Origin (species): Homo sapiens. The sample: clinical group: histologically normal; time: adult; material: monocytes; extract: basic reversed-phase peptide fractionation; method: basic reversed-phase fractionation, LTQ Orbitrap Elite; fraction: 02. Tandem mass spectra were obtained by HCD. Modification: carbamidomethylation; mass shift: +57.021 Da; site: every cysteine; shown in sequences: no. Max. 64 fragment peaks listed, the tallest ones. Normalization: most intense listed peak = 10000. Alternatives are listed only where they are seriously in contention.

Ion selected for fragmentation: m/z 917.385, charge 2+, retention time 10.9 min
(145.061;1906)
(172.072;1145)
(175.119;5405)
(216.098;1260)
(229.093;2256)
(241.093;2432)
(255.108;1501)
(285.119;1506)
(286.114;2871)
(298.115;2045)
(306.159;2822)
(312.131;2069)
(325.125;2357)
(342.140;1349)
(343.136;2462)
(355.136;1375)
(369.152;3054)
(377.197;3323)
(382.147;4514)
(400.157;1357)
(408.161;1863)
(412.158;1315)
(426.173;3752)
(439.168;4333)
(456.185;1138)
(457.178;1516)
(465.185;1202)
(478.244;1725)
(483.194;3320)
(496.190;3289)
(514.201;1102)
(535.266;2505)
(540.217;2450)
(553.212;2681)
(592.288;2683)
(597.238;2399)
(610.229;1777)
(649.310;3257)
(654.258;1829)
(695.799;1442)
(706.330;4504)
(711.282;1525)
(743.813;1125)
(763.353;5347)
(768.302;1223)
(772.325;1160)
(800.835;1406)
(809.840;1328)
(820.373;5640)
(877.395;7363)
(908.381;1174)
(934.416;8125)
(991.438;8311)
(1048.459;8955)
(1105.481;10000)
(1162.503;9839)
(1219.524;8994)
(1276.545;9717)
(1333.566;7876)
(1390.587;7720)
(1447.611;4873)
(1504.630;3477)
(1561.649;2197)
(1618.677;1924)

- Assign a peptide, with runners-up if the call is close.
  * SGAGGGGGGGGGGGGGGGGGGGGTAMR (99%)

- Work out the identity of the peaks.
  {"145.061": "b2", "172.072": "int. GGG", "175.119": "y1", "216.098": "b3", "229.093": "int. GGGG", "255.108": "b4-H2O", "306.159": "y2", "312.131": "b5-H2O", "369.152": "b6-H2O", "377.197": "y3", "426.173": "b7-H2O", "478.244": "y4", "483.194": "b8-H2O", "535.266": "y5", "540.217": "b9-H2O", "592.288": "y6", "597.238": "b10-H2O", "649.310": "y7", "654.258": "b11-H2O", "695.799": "y20(2+)", "706.330": "y8", "711.282": "b12-H2O", "743.813": "y22-H2O(2+)", "763.353": "y9", "768.302": "b13-H2O", "772.325": "y23-H2O(2+)", "800.835": "y24-H2O(2+)", "809.840": "y24(2+)", "820.373": "y10", "877.395": "y11", "908.381": "precursor-H2O(2+)", "934.416": "y12", "991.438": "y13", "1048.459": "y14", "1105.481": "y15", "1162.503": "y16", "1219.524": "y17", "1276.545": "y18", "1333.566": "y19", "1390.587": "y20", "1447.611": "y21", "1504.630": "y22", "1561.649": "y23", "1618.677": "y24"}

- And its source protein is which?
  Calpain small subunit 1 (CAPNS1, P04632), residues 34 to 60.

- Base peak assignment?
  m/z 1105.481 is y15: the last 15 residues (GGGGGGGGGGGTAMR), charge 1+.

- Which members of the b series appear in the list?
  b2 and b3.

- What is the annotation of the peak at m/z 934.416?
  The peak at m/z 934.416 is assigned to y12, which represents the last 12 residues (GGGGGGGGTAMR), charge 1+.